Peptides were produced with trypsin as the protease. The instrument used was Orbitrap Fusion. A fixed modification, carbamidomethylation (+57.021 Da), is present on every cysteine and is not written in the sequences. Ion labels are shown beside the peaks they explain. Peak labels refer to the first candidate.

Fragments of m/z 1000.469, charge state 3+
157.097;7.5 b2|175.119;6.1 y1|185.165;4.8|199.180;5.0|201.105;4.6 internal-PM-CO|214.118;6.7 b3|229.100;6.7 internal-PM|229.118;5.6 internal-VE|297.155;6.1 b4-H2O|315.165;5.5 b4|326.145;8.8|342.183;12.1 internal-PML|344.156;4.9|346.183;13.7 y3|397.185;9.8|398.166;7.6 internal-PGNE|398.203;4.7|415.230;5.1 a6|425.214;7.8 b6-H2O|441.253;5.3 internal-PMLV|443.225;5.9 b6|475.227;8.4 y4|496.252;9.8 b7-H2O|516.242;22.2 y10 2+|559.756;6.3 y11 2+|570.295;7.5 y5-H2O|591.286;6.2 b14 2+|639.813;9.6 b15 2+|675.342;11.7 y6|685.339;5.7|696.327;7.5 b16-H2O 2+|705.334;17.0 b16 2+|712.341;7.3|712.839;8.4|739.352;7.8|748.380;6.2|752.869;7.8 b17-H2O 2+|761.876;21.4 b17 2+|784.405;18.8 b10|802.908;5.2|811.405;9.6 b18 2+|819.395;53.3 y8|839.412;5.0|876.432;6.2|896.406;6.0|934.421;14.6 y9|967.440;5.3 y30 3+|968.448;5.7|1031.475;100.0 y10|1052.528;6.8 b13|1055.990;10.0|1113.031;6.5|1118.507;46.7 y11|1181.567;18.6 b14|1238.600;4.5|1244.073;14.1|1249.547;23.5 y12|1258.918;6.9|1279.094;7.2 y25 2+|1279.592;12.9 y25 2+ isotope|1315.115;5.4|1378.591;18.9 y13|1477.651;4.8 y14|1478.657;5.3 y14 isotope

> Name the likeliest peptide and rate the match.
VGGTGAAGGRPGNEPMLVEMSPDGSSLENGR (high, 99%)